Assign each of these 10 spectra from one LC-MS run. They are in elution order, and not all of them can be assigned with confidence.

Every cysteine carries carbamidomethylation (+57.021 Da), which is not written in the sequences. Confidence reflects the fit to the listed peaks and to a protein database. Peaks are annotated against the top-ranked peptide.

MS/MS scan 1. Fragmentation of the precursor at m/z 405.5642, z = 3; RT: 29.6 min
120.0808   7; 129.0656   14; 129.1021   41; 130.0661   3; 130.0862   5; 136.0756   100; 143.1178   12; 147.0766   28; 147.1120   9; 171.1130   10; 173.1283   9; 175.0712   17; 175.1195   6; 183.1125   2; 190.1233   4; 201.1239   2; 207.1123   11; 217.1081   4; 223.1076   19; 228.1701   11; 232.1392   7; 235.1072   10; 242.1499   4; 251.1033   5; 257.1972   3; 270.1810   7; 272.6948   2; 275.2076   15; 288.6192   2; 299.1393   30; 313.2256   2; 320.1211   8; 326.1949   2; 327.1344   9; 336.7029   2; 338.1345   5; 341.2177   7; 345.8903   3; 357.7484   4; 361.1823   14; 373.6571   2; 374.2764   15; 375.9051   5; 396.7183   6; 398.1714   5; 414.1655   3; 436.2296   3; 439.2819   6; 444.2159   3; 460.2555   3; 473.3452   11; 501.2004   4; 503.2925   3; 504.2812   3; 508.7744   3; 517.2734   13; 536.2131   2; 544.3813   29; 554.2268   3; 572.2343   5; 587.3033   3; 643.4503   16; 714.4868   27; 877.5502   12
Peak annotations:
mz,ion
129.10,y1-H2O
130.09,y1-NH3
136.08,imm(Y)
143.12,int(AV-CO)
147.08,a2
147.11,y1
171.11,int(AV)
175.07,b2
207.11,int(YA-CO)
223.11,int(SY-CO)
228.17,int(VK)
235.11,int(YA)
242.15,int(AVA)
251.10,int(SY)
257.20,y2-H2O
270.18,int(VAV)
272.69,y5(2+)
275.21,y2
299.14,int(YY-CO)
320.12,b3-H2O
327.13,int(YY)
338.13,b3
341.22,int(AVAV)
357.75,y7(2+)
374.28,y3
398.17,int(YYA)
414.17,int(SYY)
439.28,y8(2+)
473.35,y4
501.20,b4
544.38,y5
554.23,b5-H2O
572.23,b5
643.45,y6
714.49,y7
877.55,y8
Top hit: SSYYAVAVVKK (confident)
Mass error: +0.1 ppm
Bonds covered: 9 of 10

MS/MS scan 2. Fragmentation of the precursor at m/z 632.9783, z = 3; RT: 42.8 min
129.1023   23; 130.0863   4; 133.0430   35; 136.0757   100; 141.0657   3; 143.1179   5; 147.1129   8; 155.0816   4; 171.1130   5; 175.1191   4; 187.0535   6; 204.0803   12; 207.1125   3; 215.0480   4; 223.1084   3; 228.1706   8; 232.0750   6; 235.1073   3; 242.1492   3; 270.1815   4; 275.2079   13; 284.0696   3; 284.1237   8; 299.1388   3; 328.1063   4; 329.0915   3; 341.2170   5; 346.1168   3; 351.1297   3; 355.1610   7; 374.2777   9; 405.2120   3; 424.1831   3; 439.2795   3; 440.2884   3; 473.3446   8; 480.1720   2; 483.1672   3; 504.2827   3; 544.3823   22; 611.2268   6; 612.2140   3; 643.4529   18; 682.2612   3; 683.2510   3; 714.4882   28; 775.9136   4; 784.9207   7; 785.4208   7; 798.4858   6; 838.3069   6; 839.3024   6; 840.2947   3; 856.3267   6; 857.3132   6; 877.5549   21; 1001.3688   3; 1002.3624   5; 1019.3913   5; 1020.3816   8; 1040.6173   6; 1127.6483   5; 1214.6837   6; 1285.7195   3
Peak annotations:
mz,ion
129.10,y1-H2O
130.09,y1-NH3
133.04,a1
136.08,imm(Y)
143.12,int(AV-CO)
147.11,y1
155.08,int(PG)
171.11,int(AV)
204.08,a2
207.11,int(YA-CO)
228.17,int(VK)
232.08,b2
235.11,int(YA)
242.15,int(AVA)
270.18,int(VAV)
275.21,y2
284.12,int(PGE)
329.09,b3
341.22,int(AVAV)
355.16,int(PGEA)
374.28,y3
405.21,int(YAVA)
439.28,y8(2+)
473.34,y4
483.17,b5
544.38,y5
612.21,b6
643.45,y6
683.25,b7
714.49,y7
775.91,y15-H2O(2+)
784.92,y15(2+)
785.42,y15(2+) 13C
839.30,b9-H2O
840.29,b9-NH3
857.31,b9
877.55,y8
1002.36,b10-H2O
1020.38,b10
1040.62,y9
1127.65,y10
1214.68,y11
1285.72,y12
Top hit: CAN[Ammonia-loss]PGEASSYYAVAVVKK (likely)

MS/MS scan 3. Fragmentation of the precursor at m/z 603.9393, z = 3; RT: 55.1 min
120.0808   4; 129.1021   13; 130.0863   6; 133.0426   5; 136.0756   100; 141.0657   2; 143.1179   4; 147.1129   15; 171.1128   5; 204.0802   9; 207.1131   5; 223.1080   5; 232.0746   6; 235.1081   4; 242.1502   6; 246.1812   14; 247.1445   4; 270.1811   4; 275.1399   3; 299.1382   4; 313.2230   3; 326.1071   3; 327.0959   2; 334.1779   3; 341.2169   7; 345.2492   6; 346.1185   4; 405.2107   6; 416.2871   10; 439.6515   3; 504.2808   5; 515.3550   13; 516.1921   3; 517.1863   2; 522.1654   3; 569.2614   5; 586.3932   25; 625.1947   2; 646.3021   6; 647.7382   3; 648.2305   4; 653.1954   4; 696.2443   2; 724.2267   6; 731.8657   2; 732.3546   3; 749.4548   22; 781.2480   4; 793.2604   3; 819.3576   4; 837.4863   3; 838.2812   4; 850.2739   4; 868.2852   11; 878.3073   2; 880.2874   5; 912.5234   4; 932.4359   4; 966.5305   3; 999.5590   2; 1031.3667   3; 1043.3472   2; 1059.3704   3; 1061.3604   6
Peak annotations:
mz,ion
129.10,y1-H2O
130.09,y1-NH3
133.04,a1
136.08,imm(Y)
143.12,int(AV-CO)
147.11,y1
171.11,int(AV)
204.08,a2
207.11,int(YA-CO)
232.07,b2
235.11,int(YA)
242.15,int(AVA)
246.18,y2
270.18,int(VAV)
334.18,int(YAV)
341.22,int(AVAV)
345.25,y3
346.12,b3
405.21,int(YAVA)
416.29,y4
515.36,y5
586.39,y6
625.19,a6
653.20,b6
724.23,b7
749.45,y7
793.26,b8-H2O
880.29,b9-H2O
912.52,y8
999.56,y9
1043.35,b10-H2O
1061.36,b10
Top hit: CANPGEASSYYAVAVVK, carrying an aluminium ion in place of three protons (+23.958 Da) at an undetermined site (probable)

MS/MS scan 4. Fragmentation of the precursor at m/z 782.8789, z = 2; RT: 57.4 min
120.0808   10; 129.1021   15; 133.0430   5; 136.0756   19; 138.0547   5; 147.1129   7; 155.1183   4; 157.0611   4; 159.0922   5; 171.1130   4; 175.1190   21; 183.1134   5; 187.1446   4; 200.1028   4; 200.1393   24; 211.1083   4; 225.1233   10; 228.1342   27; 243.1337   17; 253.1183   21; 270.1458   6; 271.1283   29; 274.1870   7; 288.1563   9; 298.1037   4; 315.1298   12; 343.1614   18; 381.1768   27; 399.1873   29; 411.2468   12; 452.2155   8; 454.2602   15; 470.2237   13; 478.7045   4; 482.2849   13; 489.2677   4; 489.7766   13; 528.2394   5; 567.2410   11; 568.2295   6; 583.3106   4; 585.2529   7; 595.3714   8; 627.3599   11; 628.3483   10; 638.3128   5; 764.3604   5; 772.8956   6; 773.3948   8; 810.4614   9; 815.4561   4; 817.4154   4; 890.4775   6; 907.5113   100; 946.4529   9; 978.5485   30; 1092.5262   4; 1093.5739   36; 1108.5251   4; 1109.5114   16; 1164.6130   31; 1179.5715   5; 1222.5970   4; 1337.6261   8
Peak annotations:
mz,ion
129.10,y1-H2O
136.08,imm(Y)
147.11,y1
200.14,a2
211.11,b2-NH3
228.13,b2
343.16,b3
489.27,y5
946.45,y9
1109.51,y10
1222.60,y11
1337.63,y12
Top hit: NLDIYEQ[Deamidated]QAAEAAK (possible) / NLDIYEQQ[Deamidated]AAEAAK (possible)
The peaks do not settle the modification site.

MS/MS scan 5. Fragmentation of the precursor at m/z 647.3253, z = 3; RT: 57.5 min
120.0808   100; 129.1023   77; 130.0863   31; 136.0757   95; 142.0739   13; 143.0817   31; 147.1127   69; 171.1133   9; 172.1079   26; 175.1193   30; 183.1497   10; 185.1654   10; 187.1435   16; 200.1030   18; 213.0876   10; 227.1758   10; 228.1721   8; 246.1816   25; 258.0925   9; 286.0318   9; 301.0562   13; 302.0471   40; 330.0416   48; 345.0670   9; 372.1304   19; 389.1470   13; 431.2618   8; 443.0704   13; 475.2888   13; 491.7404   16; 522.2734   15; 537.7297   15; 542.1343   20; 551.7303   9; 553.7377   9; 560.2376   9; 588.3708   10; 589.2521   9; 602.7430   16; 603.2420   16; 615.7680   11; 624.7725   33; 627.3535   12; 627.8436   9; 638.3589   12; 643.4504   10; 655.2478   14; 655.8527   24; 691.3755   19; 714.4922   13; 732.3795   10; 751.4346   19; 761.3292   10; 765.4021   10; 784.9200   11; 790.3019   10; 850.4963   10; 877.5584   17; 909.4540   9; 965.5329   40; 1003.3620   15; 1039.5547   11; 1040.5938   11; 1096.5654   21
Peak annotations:
mz,ion
129.10,y1-H2O
130.09,y1-NH3
136.08,imm(Y)
147.11,y1
258.09,b2
372.13,b3
643.45,y6
655.25,b6
714.49,y7
784.92,y15(2+)
877.56,y8
1040.59,y9
Top hit: [Delta:H(2)C(2)]-CANPGEASSYYAVAVVKK (possible)

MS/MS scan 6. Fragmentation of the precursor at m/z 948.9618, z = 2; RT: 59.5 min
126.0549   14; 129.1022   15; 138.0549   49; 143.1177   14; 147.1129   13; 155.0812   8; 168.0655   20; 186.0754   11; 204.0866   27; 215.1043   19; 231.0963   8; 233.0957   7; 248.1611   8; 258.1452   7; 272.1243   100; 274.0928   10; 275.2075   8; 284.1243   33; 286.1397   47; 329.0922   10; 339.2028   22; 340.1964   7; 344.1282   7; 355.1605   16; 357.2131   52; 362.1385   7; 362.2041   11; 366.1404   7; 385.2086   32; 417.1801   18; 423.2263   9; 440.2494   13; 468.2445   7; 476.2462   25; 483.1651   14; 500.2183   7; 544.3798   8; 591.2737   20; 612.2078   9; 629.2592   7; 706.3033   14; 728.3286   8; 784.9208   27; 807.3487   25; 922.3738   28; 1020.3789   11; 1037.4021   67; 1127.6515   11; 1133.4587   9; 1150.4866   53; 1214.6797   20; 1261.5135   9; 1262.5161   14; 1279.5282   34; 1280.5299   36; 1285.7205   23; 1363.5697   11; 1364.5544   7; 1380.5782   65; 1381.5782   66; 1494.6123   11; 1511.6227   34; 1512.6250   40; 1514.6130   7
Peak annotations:
mz,ion
129.10,y1-H2O
147.11,y1
275.21,y2
329.09,b3
483.17,b5
544.38,y5
612.21,b6
784.92,y15(2+)
1020.38,b10
1127.65,y10
1214.68,y11
1285.72,y12
Top hit: CAN[Ammonia-loss]PGEASSYYAVAVVKK (possible)

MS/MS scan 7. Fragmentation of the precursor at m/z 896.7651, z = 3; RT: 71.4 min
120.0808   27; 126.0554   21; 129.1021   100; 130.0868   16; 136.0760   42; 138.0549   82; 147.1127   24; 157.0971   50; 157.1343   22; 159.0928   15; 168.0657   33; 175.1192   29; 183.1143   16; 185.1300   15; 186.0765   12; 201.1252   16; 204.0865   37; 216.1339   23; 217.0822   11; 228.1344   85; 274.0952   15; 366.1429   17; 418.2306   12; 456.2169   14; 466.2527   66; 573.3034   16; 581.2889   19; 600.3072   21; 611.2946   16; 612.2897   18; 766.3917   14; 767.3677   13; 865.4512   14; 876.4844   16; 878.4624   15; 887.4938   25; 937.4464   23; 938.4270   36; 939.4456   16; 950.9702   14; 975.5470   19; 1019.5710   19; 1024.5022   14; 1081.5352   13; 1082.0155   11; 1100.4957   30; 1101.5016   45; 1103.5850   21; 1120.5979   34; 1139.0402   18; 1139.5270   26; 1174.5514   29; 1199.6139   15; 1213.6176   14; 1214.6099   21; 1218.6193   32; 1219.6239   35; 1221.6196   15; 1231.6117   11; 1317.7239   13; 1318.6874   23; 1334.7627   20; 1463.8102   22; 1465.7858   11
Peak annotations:
mz,ion
120.08,imm(F)
129.10,a2
136.08,imm(Y)
157.10,b2
159.09,imm(W)
175.12,y1
228.13,b3
466.25,y4
581.29,y5
767.37,y6
938.43,y8
950.97,y17(2+)
1081.54,y19(2+)
1101.50,y9
1139.04,y20(2+)
1174.55,y21(2+)
Top hit: GVALADFNGDGKTDIIYGNWN[Deamidated]GPHR (probable)
Mass error: +0.2 ppm
Bonds covered: 12 of 24

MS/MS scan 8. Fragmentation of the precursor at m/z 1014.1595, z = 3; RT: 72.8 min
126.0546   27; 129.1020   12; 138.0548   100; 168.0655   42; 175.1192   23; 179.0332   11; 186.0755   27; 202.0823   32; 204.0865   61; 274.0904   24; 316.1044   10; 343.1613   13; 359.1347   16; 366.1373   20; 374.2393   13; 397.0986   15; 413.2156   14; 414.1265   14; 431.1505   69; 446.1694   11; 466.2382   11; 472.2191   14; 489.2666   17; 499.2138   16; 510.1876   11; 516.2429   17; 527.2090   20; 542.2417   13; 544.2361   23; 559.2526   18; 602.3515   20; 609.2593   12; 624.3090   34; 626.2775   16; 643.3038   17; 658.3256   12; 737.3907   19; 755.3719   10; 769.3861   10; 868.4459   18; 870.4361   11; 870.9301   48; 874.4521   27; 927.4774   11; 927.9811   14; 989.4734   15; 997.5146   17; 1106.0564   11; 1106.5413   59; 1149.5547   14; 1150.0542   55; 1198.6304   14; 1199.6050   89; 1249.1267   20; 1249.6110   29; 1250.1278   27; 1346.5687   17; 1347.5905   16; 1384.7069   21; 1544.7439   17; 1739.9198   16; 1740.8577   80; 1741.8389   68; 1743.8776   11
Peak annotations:
mz,ion
175.12,y1
202.08,b2
343.16,int(NDI)
414.13,b4-NH3
431.15,b4
446.17,int(SPTC)
466.24,y3
472.22,int(PTCL)
516.24,a5
527.21,b5-NH3
542.24,int(PVCGQ)
544.24,b5
624.31,y5
626.28,b6-NH3
643.30,b6
737.39,y6
870.93,y15(2+)
874.45,y7
927.48,y16(2+)
927.98,y16(2+) 13C
989.47,y8
1106.54,y19(2+)
1150.05,y20(2+)
1199.61,y10
1249.13,y22(2+)
1384.71,y12
1544.74,y13
1740.86,y15
Top hit: SNNDIVVSPTCLPVCGQPIN[Deamidated]HISAYQR (probable) / SNNDIVVSPTCLPVCGQ[Deamidated]PINHISAYQR (unlikely)
The peaks do not settle the modification site.
Mass error: +0.8 ppm
Bonds covered: 17 of 26

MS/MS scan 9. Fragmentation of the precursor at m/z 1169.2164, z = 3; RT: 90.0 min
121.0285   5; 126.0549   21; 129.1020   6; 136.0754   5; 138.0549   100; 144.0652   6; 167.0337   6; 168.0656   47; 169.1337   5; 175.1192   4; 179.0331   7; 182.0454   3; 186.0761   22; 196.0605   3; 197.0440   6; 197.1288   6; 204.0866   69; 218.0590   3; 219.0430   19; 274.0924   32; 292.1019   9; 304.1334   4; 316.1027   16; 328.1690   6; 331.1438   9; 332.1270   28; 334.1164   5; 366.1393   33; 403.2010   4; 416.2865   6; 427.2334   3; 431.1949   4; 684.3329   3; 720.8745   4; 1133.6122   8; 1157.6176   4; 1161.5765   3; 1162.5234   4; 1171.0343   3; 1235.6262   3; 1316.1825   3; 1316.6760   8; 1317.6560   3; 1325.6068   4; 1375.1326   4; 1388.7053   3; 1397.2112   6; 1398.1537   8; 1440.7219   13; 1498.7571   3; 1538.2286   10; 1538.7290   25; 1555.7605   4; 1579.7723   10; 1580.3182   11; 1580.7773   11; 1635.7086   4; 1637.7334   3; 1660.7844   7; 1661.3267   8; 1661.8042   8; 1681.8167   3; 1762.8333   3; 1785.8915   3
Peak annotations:
mz,ion
129.10,y1-H2O
136.08,imm(Y)
218.06,b2
331.14,b3
416.29,y4
720.87,y14(2+)
1157.62,y11
1325.61,y24(2+)
1375.13,y25(2+)
1440.72,y14
1538.73,y28(2+)
1555.76,y15
Top hit: CGLVPVMVEQYDEAKCAN[Deamidated]PGEASSYYAVAVVK (likely) / CGLVPVMVEQ[Deamidated]YDEAKCANPGEASSYYAVAVVK (unlikely)
The peaks do not settle the modification site.

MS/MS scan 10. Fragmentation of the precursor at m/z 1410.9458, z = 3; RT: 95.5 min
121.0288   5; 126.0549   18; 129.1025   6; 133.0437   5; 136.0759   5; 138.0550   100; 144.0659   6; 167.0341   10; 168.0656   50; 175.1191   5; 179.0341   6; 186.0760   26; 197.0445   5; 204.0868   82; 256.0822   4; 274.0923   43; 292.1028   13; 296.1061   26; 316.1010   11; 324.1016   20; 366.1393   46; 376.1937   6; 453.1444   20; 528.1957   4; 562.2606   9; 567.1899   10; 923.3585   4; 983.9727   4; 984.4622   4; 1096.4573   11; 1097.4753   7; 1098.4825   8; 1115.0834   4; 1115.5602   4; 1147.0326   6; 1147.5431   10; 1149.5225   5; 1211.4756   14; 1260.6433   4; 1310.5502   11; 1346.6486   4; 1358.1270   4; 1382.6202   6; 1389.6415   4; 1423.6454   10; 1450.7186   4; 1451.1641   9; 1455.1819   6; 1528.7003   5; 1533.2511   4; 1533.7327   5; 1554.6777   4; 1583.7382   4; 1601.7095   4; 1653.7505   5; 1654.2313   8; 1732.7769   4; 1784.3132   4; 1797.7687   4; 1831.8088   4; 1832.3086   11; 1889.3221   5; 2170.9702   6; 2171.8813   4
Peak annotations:
mz,ion
133.04,a1
136.08,imm(Y)
175.12,y1
296.11,a2
324.10,b2
376.19,y4
453.14,b3
562.26,y6
567.19,b4
923.36,b8
1096.46,y10
1149.52,y20(2+)
1211.48,y11
1310.55,y12
1423.65,y13
1451.16,b25-H2O(2+)
1528.70,y27(2+)
1554.68,y14
1601.71,y28-NH3(2+)
1653.75,y29(2+)
1732.78,y31(2+)
1797.77,y16
1831.81,y33(2+)
1832.31,y33(2+) 13C
Top hit: CYENPTGTSYGVGETWEKPFQGWMIVDCTCLGEGSGR with an M+2 precursor (probable)
Bonds covered: 16 of 36

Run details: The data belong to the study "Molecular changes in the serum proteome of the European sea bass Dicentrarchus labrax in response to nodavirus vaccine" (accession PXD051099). In terms of species, the sample is from Dicentrarchus labrax. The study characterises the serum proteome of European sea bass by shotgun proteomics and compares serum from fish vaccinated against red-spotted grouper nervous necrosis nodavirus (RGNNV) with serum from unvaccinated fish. Cleaved with trypsin. What were the spectra measured on? Orbitrap Exploris 480.